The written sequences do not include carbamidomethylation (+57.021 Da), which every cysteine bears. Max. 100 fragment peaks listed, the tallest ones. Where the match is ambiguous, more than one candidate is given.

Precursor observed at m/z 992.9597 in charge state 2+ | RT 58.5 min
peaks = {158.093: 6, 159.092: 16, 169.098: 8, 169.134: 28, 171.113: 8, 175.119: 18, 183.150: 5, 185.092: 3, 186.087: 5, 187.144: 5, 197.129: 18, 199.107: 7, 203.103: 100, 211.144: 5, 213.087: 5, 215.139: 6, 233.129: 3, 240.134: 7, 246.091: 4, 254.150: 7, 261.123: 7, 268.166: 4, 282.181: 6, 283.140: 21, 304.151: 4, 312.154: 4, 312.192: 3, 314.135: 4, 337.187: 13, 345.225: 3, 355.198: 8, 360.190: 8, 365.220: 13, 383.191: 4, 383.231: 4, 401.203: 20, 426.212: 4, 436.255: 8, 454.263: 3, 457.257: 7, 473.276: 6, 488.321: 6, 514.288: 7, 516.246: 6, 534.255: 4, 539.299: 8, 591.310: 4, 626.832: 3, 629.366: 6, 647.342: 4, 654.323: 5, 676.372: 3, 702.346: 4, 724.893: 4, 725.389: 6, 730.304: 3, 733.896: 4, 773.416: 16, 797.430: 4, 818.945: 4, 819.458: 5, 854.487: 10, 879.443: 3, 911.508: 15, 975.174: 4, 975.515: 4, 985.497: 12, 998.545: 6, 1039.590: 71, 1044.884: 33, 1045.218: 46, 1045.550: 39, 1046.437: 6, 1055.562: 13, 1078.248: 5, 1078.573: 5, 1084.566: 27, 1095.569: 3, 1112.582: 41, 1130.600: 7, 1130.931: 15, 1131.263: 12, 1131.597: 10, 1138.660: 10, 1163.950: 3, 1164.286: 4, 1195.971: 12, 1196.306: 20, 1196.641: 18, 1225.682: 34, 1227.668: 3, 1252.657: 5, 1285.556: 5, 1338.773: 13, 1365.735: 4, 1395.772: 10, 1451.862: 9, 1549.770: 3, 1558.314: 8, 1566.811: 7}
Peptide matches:
- NMATGDQAAADPAAWLPTPS (prob. 90%)
Modified residues: none; Theoretical neutral mass: 1983.8996 Da; Matched intensity: 15%; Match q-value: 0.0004; From protein: Histidine--tRNA ligase (hisS, Q0RDU0); Residues: 421-440; Species: Frankia alni; Measured neutral mass: 1983.905 Da
Interpreted peaks: 159.09 imm(W), 185.09 y2-H2O, 203.10 y2, 246.09 b2, 304.15 y3, 383.19 y4-H2O, 401.20 y4, 514.29 y5, 1285.56 b14

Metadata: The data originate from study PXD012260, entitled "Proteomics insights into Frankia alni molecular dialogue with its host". organism=Frankia alni ACN14a. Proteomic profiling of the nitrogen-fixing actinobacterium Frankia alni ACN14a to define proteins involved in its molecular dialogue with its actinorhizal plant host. Sample details: strain: ACN14a. Protein digestion was performed with trypsin. Measurements were performed with Q Exactive as the instrument.